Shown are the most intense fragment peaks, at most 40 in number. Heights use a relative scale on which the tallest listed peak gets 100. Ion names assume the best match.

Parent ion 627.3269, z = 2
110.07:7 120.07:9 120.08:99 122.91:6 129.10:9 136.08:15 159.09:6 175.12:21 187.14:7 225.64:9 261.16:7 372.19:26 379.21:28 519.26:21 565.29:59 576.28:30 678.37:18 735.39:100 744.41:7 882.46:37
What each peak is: imm. F at 120.08, imm. W at 159.09, y1 at 175.12, int. FL at 261.16, b3 at 372.19, y3 at 379.21, b4 at 519.26, y4 at 565.29, b5 at 576.28, y5 at 678.37, y6 at 735.39, y7 at 882.46
Likeliest peptide: (pyro)-QFLFGLWGFR
Assignment confidence: 0.99
Mods: cyclisation to pyroglutamate on the N-terminus
Chemical formula: C65H84N14O12
Calculated mass: 1252.6393 Da
Precursor mass error: -0.1 ppm
Intensity explained: 86%

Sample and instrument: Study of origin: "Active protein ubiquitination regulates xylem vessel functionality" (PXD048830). The sample was obtained from Arabidopsis thaliana. Conditions of this sample: material: seedling; treatment: dexamethasone (DEX); dose: 10 uM; time: 6 h; medium: Murashige and Skoog medium; extract: ubiquitin remnant (K-ε-GG) peptide immunoprecipitation. Digestion protease: trypsin. The spectra come from Q Exactive Plus, and fragmentation was by HCD.